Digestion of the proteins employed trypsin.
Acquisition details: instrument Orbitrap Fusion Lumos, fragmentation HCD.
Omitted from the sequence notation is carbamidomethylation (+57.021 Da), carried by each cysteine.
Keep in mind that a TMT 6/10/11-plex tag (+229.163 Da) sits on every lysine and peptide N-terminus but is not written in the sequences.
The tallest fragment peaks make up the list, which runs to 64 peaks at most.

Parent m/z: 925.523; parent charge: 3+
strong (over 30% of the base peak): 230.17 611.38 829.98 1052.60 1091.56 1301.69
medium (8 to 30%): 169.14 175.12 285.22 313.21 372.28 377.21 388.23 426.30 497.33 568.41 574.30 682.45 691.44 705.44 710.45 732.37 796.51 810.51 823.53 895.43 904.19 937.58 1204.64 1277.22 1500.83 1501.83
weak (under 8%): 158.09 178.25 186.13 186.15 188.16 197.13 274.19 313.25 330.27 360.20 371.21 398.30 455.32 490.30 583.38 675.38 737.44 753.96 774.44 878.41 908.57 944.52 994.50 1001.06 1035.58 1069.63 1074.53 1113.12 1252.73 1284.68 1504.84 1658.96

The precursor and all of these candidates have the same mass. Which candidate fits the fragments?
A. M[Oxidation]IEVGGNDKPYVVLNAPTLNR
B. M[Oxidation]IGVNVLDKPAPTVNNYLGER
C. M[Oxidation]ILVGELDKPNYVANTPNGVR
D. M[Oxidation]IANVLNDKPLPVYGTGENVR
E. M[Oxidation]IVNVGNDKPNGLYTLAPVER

(D)
Compare the matched b and y ions: 3 for A, 3 for B, 5 for C, 19 for D and 3 for E.

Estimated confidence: confident
Labelled peaks: 175.12: y1; 274.19: y2; 388.23: y3; 574.30: y5; 732.37: y7; 895.43: y8; 994.50: y9; 1091.56: y10; 1204.64: y11; 1301.69: y12; 1658.96: y13; 829.98: y13++; 944.52: y15++; 1001.06: y16++; 377.21: b1; 490.30: b2; 675.38: b4; 774.44: b5; 737.44: b9++; 158.09: y1-NH3; 371.21: y3-NH3; 878.41: y8-NH3; 1074.53: y10-NH3; 1284.68: y12-NH3; 426.30: b2-CH4SO; 497.33: b3-CH4SO; 611.38: b4-CH4SO; 710.45: b5-CH4SO; 823.53: b6-CH4SO; 937.58: b7-CH4SO; 1052.60: b8-CH4SO; 904.19: precursor-CH4SO+++; 360.20: PVY internal; 568.41: KPL internal; 230.17: cleaved tag